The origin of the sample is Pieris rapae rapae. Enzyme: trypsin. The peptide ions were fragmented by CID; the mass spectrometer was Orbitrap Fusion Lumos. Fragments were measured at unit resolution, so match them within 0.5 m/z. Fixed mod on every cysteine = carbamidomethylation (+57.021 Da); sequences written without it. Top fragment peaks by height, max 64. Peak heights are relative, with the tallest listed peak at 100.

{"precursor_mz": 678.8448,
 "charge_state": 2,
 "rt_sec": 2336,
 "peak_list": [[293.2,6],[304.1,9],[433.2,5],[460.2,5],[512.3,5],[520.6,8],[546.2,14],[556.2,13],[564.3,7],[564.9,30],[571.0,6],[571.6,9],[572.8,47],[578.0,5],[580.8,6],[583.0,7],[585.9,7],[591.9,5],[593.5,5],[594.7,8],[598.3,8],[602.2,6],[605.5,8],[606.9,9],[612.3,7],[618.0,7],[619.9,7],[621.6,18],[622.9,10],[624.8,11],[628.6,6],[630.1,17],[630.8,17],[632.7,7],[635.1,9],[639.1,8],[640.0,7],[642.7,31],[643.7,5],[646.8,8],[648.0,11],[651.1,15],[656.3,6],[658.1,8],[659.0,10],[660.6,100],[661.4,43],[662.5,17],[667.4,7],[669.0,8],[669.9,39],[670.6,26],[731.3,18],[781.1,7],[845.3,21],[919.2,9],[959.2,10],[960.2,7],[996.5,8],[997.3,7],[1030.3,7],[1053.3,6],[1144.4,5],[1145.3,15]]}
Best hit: IVNANNGQLEER, very high, 99%
Modified residues: none | Formula: C55H93N19O21 | Matched intensity: 20% | Bond coverage: 6 of 11 | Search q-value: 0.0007 | Order not shown by the fragments: I1-V2, N3-N5, G7-Q8, E11-R12
Matched peaks: {"304.1": "y2", "433.2": "y3", "546.2": "y4", "731.3": "y6", "845.3": "y7", "572.8": "y10 2+", "512.3": "b5", "656.3": "y5-H2O", "669.9": "prec-H2O 2+"}